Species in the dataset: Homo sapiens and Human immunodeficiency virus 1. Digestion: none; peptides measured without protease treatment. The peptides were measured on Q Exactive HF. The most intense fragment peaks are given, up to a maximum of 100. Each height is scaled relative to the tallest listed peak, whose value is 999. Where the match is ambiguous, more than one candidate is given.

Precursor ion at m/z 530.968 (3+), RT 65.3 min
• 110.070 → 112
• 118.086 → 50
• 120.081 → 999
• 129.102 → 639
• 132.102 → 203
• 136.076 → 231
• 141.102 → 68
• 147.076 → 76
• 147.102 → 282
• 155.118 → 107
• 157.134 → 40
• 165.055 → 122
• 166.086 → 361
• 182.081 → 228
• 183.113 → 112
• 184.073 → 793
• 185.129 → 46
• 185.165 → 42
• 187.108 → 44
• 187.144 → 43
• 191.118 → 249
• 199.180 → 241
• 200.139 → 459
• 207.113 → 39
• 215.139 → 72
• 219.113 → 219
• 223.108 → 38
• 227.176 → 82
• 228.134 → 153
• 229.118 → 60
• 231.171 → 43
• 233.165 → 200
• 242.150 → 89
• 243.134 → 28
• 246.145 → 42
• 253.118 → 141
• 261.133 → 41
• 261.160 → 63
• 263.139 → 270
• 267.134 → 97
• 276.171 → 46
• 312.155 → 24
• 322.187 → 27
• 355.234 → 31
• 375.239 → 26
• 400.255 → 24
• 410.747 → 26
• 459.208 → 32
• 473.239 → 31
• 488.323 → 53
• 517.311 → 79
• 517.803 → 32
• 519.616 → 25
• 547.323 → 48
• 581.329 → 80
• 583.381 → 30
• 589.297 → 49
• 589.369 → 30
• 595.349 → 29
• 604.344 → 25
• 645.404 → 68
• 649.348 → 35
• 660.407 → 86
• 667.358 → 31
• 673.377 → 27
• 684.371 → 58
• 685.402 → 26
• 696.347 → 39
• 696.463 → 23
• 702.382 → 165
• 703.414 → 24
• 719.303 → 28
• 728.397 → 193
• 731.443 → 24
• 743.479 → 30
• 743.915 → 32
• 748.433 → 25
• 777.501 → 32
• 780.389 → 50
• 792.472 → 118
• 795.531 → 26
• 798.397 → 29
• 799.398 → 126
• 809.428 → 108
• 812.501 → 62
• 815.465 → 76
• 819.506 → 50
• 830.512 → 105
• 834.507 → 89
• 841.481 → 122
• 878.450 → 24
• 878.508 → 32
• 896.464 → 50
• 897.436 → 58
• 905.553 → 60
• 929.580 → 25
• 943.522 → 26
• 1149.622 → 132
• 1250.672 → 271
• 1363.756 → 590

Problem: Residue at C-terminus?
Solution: Q (glutamine).

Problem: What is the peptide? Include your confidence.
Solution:
  NILTDELFKRTIQ | near certain

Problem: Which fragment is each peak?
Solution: y1 = 147.08 | y4 = 517.31 | y5 = 645.40 | y6 = 792.47 | y7 = 905.55 | y8²⁺ = 517.80 | y9 = 1149.62 | y10 = 1250.67 | y11 = 1363.76 | b2 = 228.13 | y2-H2O = 242.15 | y2-NH3 = 243.13 | y11-H2O²⁺ = 673.38 | a2 = 200.14 | internal LTDE = 459.21 | immonium F = 120.08

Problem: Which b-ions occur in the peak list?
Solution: b2.

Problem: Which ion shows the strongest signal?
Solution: mz=120.081; ion=immonium F; description=the immonium ion of phenylalanine

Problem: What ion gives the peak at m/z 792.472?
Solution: Peak at m/z 792.472, assigned y6: the last 6 residues (FKRTIQ), charge 1+.